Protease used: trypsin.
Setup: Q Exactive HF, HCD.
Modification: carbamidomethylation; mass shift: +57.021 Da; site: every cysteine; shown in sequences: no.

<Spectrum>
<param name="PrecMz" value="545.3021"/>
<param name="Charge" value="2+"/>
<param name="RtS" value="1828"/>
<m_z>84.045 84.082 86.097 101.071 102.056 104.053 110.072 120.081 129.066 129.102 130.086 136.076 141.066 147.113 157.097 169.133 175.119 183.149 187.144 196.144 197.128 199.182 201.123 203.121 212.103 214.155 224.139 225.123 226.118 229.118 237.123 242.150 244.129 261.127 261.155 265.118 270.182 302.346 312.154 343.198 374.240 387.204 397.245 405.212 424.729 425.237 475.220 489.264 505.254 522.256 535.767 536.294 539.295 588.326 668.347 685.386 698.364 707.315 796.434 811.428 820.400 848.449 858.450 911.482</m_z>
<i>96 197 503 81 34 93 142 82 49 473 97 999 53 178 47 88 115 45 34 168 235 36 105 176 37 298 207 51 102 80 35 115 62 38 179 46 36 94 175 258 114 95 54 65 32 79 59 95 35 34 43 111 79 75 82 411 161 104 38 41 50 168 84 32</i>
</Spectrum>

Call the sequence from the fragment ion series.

Precursor m/z 545.3021, charge 2+, neutral mass 1088.590 Da.

Here is the y series, read from the C-terminus and starting from water plus a proton (19.018):
y1 147.113: +128.095 = K
y2 261.155: +114.042 = N
y3 374.240: +113.085 = L/I
y4 489.264: +115.024 = D
y5 588.326: +99.062 = V
y6 685.386: +97.060 = P
y7 848.449: +163.063 = Y
Step from the last y ion to MH+: 241.15 = a gap (could be L/I + Q, in either order)

b ladder from the N-terminus, baseline proton = 1.007:
b2 242.150: +241.143 = a gap (could be L/I + Q, in either order)
b3 405.212: +163.062 = Y

Combined: <241.143>YPVDLNK. These steps give only the mass of each gap. Read L as L or I.

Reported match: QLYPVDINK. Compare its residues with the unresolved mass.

- QL: calculated 241.143, observed 241.143
Total: 1088.587 Da calculated, 1088.590 Da from the precursor.

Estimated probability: 99%
Peaks accounted for: 84.05 is immonium Q-17; 84.08 is immonium K-17; 86.10 is immonium L/I; 101.07 is a1; 129.10 is y1-18; 130.09 is y1-17; 136.08 is immonium Y; 147.11 is y1; 169.13 is int(PV-28); 197.13 is int(PV); 201.12 is int(DI-28); 214.16 is a2; 224.14 is b2-18; 225.12 is b2-17; 229.12 is int(DI); 242.15 is b2; 244.13 is y2-17; 261.16 is y2; 312.15 is int(PVD); 343.20 is y6^2+; 374.24 is y3; 387.20 is b3-18; 405.21 is b3; 424.73 is y7^2+; 425.24 is int(PVDI); 475.22 is int(YPVD); 489.26 is y4; 536.29 is precursor-18^2+; 588.33 is y5; 685.39 is y6; 811.43 is b7-18; 848.45 is y7